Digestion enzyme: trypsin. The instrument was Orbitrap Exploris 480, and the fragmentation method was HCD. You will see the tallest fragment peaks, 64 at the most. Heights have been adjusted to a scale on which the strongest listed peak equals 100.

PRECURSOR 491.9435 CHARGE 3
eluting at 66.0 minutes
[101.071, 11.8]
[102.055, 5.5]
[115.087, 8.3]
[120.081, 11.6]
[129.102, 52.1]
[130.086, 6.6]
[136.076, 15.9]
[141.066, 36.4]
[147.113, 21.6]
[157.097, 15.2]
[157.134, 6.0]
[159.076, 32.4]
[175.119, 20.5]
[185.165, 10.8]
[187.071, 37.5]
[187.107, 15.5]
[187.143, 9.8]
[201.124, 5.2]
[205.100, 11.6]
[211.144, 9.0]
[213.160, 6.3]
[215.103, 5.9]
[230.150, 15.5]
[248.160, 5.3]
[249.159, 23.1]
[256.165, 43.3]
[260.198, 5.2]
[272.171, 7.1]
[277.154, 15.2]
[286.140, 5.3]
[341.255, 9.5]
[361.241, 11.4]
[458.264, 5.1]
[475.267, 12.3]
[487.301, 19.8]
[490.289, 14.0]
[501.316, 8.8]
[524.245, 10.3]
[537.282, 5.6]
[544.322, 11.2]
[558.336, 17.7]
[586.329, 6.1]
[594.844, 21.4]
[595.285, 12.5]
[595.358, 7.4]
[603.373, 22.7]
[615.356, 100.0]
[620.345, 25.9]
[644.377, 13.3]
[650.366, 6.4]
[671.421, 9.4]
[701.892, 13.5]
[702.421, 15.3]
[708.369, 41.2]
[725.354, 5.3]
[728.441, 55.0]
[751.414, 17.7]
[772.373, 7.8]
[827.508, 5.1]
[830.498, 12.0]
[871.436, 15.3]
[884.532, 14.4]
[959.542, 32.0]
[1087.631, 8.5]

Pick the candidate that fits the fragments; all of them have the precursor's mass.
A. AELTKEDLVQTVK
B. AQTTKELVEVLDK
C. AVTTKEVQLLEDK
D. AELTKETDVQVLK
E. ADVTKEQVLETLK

The peptide is ADVTKEQVLETLK (E). Matched b and y ions per candidate: 2 for A, 2 for B, 2 for C, 3 for D and 15 for E.

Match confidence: high, 99%
Annotated peaks: 129.10 [y1-H2O+] | 187.07 [b2+] | 159.08 [a2+] | 959.54 [y8+] | 603.37 [y5+] | 147.11 [y1+] | 594.84 [y10++] | 490.29 [y4+] | 701.89 [y12++] | 644.38 [y11++] | 830.50 [y7+] | 101.07 [immonium Q] | 361.24 [y3+] | 544.32 [y9++] | 1087.63 [y9+] | 772.37 [b7+] | 130.09 [y1-NH3+] | 586.33 [y10-NH3++] | 102.06 [immonium E] | 286.14 [b3+] | 260.20 [y2+]
Likely interfering peptide: VGVIGAGIAAR (2+, m/z 492.30): 157.10 [b2+] | 175.12 [y1+] | 256.17 [b3+] | 487.30 [y5+] | 558.34 [y6+] | 615.36 [y7+] | 728.44 [y8+] | 827.51 [y9+] | 884.53 [y10+]